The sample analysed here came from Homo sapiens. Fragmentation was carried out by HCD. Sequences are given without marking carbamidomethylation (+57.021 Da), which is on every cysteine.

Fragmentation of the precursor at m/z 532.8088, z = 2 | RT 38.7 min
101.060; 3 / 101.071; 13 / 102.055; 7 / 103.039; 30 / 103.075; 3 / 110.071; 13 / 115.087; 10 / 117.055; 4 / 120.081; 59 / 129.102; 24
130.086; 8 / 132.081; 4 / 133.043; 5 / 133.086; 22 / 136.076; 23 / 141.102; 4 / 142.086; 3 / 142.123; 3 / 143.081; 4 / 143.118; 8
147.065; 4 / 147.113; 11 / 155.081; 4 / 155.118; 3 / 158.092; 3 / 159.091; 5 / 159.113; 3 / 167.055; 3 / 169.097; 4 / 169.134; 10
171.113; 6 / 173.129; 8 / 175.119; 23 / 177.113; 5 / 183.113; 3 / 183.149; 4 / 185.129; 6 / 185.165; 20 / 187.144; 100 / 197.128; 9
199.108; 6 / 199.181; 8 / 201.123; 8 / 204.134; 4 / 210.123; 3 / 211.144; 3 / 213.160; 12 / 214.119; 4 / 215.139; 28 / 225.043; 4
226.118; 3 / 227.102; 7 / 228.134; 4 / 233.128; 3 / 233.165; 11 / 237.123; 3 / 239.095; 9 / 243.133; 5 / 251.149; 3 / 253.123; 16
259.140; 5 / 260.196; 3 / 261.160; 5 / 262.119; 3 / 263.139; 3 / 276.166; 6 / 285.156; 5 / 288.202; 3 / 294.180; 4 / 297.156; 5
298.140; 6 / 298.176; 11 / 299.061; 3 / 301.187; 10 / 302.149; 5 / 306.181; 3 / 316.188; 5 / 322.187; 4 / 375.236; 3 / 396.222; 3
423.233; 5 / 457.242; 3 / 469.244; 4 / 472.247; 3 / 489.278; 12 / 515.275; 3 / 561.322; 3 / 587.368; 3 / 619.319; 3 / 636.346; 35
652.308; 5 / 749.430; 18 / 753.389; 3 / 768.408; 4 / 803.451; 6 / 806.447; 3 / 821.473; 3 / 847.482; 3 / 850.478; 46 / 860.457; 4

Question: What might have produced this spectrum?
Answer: TLTLFNVTR 99%

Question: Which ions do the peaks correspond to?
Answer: 120.08: Imm-F; 158.09: y1-NH3+; 173.13: VT-CO internal; 175.12: y1+; 183.11: VT-H2O internal; 187.14: a2+; 197.13: b2-H2O+; 201.12: VT internal; 214.12: NV internal; 215.14: b2+; 233.17: LF-CO internal; 259.14: y2-NH3+; 261.16: LF internal; 262.12: FN internal; 276.17: y2+; 298.18: b3-H2O+; 316.19: b3+; 375.24: y3+; 472.25: y4-NH3+; 489.28: y4+; 619.32: y5-NH3+; 636.35: y5+; 749.43: y6+; 850.48: y7+

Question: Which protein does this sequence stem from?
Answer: Cell adhesion molecule CEACAM5 (CEACAM5, P06731), residues 199 to 207.

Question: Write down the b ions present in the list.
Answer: b2 and b3.

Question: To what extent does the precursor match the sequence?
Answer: The mass error is +0.4 ppm, as the calculated m/z is 532.8086.

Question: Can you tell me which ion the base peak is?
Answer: The ion a2+ accounts for m/z 187.144: the first 2 residues (TL), charge 1+, minus CO.